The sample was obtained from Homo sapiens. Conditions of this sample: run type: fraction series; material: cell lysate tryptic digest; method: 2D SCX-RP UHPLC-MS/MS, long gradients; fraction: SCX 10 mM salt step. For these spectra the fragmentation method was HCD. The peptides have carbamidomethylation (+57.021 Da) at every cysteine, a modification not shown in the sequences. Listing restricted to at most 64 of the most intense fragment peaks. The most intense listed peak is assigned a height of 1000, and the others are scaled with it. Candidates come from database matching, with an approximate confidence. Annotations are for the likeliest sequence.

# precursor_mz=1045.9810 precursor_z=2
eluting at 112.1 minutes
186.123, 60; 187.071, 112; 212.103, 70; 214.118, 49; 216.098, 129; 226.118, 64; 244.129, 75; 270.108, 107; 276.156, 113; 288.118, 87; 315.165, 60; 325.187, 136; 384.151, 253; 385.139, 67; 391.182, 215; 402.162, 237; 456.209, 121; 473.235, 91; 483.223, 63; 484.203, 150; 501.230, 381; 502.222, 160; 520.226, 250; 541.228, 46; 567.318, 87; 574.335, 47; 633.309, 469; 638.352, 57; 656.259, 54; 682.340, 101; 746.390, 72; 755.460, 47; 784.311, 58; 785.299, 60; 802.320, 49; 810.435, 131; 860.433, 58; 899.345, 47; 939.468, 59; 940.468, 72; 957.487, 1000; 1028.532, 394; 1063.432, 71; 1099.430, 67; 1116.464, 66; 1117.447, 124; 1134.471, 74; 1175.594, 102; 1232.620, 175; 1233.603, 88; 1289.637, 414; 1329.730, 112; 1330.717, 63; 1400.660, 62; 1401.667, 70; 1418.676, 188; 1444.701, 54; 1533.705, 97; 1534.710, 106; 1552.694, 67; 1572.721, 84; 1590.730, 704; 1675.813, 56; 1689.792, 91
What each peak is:
y2 +KE	276.156
y3 +N(deam)	391.182
y4 +E	520.226
y5 +L	633.309
y6 +I	746.390
y7 +N	860.433
y8 +P	957.487
y9 +A	1028.532
y10 +F	1175.594
y11 +G	1232.620
y12 +G	1289.637
y13 +E	1418.676
y14 +D	1533.705
y15 +G	1590.730
y16 +V	1689.792
b2 +DA	187.071
b3 +T	288.118
b4 +N	402.162
b5 +V	501.230
b8 +GDE	802.320
b11 +GGF	1063.432
b12 +A	1134.471
y8-NH3	940.468
y13-H2O	1400.660
y15-H2O	1572.721
b3-H2O	270.108
b4-H2O	384.151
b4-NH3	385.139
b5-H2O	483.223
b5-NH3	484.203
b6-NH3	541.228
b7-NH3	656.259
b8-H2O	784.311
b8-NH3	785.299
b10-NH3	899.345
b12-H2O	1116.464
b12-NH3	1117.447
a5	473.235
internal NV-CO	186.123
internal PN	212.103
internal NV	214.118
internal TN	216.098
internal N(deam)K	244.129
internal TNV	315.165
internal PNI	325.187
internal PNILEN(deam)	682.340
y13-H2O 13C	1401.667
y14 13C	1534.710
Proposed peptides:
#1 DATNVGDEGGFAPNILEN(deam)KE - very high
Calculated mass: 2089.9440 Da; Share of listed intensity explained: 86%; Cleavages seen: 17 of 19; Protein match: Alpha-enolase (ENO1, P06733); Position in protein: 203-222; Species: Homo sapiens